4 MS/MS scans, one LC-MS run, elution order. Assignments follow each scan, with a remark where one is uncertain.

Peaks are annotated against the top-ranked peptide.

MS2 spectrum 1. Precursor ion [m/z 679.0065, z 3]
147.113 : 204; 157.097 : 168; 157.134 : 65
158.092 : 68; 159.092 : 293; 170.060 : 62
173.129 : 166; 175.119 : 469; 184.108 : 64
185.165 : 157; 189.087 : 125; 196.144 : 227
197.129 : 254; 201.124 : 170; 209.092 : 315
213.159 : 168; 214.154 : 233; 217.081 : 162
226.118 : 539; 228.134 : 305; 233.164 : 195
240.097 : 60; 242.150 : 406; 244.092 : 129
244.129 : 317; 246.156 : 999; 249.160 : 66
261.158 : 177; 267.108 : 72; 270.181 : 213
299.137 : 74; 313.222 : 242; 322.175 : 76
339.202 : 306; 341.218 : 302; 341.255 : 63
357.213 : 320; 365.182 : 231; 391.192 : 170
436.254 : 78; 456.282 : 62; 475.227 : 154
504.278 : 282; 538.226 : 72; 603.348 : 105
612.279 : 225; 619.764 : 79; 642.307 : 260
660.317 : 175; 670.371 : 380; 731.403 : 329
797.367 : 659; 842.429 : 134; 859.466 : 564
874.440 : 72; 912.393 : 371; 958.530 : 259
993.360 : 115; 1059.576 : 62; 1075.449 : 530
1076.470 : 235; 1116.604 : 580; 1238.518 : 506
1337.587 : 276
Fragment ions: 158.092 [y1-NH3], 175.119 [y1], 226.118 [b2-H2O], 228.134 [int(VGA)], 242.150 [int(GAI)], 244.129 [b2], 246.156 [y2], 270.181 [int(LVG)], 339.202 [b3-H2O], 341.218 [int(LVGA)], 341.255 [int(KLV)], 357.213 [b3], 456.282 [b4], 475.227 [y4], 538.226 [y9^2+], 612.279 [y5], 619.764 [y10^2+], 797.367 [y7], 912.393 [y8], 1075.449 [y9], 1238.518 [y10], 1337.587 [y11]
Suggested sequence: DKLVGAIVYYDGQHNDAR with an M+1 precursor
Assignment confidence: 90%
Mods: none
Monoisotopic mass: 2032.9967 Da
Explained intensity: 48%
Backbone bonds with an ion: 12 of 17
Protein: Glycerol-3-phosphate dehydrogenase, mitochondrial (GPD2, P43304)
Residues: 210-227
Order not fixed by the main ion series: D1-K2, G5-I7, G12-Q13, N15-D16

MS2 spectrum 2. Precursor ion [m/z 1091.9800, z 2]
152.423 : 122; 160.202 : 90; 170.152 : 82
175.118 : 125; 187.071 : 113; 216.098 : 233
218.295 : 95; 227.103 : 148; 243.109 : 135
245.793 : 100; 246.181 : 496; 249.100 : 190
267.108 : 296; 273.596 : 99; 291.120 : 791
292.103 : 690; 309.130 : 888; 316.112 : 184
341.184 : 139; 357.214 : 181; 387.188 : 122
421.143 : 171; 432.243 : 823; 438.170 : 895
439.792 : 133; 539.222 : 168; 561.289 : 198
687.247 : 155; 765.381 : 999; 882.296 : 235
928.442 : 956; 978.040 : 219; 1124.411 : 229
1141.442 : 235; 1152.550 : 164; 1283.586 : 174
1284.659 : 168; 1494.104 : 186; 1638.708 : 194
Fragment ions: 187.071 [int(EG)], 243.109 [int(NQ)], 246.181 [y2], 249.100 [int(HE-H2O)], 267.108 [int(HE)], 291.120 [b3-H2O], 292.103 [b3-NH3], 309.130 [b3], 316.112 [int(EGE)], 357.214 [y3-H2O], 421.143 [b4-NH3], 432.243 [y4], 438.170 [b4], 539.222 [b5], 561.289 [y5], 765.381 [y7], 882.296 [b8-NH3], 928.442 [y8], 1124.411 [b10-NH3], 1141.442 [b10], 1152.550 [y10-NH3]
Suggested sequence: GNHETDNMNQIYGFEGEVK with an M+1 precursor
Assignment confidence: 90%
Mods: none
Monoisotopic mass: 2180.9433 Da
Explained intensity: 78%
Backbone bonds with an ion: 9 of 18
Protein: Serine/threonine-protein phosphatase 5 (PPP5C, P53041)
Residues: 302-320
Order not fixed by the main ion series: G1-H3, D6-Q10, G13-F14, G16-E17, V18-K19

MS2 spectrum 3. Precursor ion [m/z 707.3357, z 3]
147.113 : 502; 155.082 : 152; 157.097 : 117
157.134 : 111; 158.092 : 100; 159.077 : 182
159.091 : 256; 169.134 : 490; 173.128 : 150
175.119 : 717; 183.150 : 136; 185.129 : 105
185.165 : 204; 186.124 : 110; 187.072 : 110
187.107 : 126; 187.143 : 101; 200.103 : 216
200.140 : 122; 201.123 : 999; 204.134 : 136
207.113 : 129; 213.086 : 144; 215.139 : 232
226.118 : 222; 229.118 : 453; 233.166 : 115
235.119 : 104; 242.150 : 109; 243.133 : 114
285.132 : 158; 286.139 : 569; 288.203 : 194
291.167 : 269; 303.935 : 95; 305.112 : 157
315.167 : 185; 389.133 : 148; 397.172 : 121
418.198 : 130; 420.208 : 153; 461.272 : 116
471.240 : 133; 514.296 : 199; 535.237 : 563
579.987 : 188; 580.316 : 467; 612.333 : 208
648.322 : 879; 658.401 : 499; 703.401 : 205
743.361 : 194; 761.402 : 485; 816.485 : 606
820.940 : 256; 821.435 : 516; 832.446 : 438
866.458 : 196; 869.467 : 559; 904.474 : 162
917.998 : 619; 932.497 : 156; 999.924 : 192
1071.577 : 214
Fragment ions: 147.113 [y1], 186.124 [y2-H2O], 187.107 [y2-NH3], 201.123 [a2], 204.134 [y2], 229.118 [b2], 286.139 [b3], 291.167 [y3], 389.133 [int(SGED)], 420.208 [y4], 535.237 [y5], 648.322 [y6], 761.402 [y7], 832.446 [y8]
Suggested sequence: DLGLSESGEDVN[Deamidated]AAILDESGK
Assignment confidence: 90%
Also possible: DLGLSESGEDVNAAILDESGK with an M+1 precursor (10%)
Mods: deamidation on N12
Monoisotopic mass: 2118.9805 Da
Explained intensity: 34%
Backbone bonds with an ion: 10 of 20
Protein: Protein disulfide-isomerase A4 (PDIA4, P13667)
Residues: 464-484
Order not fixed by the main ion series: D1-L2, L4-A13

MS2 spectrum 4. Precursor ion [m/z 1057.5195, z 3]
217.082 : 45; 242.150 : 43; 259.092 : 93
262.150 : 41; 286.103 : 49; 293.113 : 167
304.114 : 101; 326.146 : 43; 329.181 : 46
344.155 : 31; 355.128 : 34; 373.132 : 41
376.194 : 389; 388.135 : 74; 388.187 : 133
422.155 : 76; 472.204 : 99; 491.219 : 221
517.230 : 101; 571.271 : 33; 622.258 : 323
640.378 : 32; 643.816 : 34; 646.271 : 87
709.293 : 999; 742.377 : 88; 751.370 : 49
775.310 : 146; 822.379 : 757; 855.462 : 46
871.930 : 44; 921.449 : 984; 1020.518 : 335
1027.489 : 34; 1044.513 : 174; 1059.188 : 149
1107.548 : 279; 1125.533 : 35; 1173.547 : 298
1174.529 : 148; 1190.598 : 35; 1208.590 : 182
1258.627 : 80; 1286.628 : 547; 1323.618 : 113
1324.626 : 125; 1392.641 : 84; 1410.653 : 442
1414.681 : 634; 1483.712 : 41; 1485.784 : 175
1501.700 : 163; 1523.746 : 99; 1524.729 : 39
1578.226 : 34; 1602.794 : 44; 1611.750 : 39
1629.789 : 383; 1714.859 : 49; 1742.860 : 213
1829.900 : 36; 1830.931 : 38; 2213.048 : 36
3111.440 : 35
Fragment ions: 217.082 [int(DT)], 242.150 [b2], 259.092 [int(EE)], 262.150 [y2], 286.103 [int(SDT-H2O)], 293.113 [int(YE)], 304.114 [int(SDT)], 326.146 [int(QSQ-H2O)], 329.181 [int(LQS)], 344.155 [int(QSQ)], 376.194 [y3], 388.135 [int(EEE)], 388.187 [b3-NH3], 422.155 [int(YEE)], 491.219 [y4], 517.230 [b4-NH3], 622.258 [y5], 643.816 [b10-NH3^2+], 646.271 [b5-NH3], 709.293 [y6], 751.370 [b12-NH3^2+], 775.310 [b6-NH3], 822.379 [y7], 871.930 [b14-NH3^2+], 921.449 [y8], 1020.518 [y9], 1044.513 [b8-NH3], 1107.548 [y10], 1173.547 [b9-NH3], 1190.598 [y11-H2O], 1208.590 [y11], 1286.628 [b10-NH3], 1323.618 [y12], 1324.626 [y12 iso1], 1392.641 [y13-H2O], 1410.653 [y13], 1414.681 [b11-NH3], 1501.700 [b12-NH3], 1523.746 [y14], 1629.789 [b13-NH3], 1742.860 [b14-NH3], 1829.900 [b15-NH3]
Suggested sequence: QLYEEEIRELQSQISDTSVVLSMDNSR with an M+1 precursor
Assignment confidence: 75%
Also possible: Q[Deamidated]LYEEEIRELQSQISDTSVVLSMDNSR (10%)
Protein: Keratin, type II cytoskeletal 8 (KRT8, P05787)
Residues: 226-252

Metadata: The origin of the sample is Homo sapiens. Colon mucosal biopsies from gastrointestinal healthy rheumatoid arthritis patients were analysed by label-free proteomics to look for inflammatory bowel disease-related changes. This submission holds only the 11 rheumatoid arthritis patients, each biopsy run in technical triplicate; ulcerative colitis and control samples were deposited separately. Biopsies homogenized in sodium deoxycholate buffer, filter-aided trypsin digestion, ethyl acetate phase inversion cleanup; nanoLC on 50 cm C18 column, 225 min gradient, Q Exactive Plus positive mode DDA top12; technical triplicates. Sample details: material: colon mucosa biopsy; clinical group: rheumatoid arthritis, gastrointestinal healthy; method: label-free LC-MS/MS, Q Exactive Plus, positive DDA. Protein digestion was performed with trypsin. Peptides were fragmented with HCD.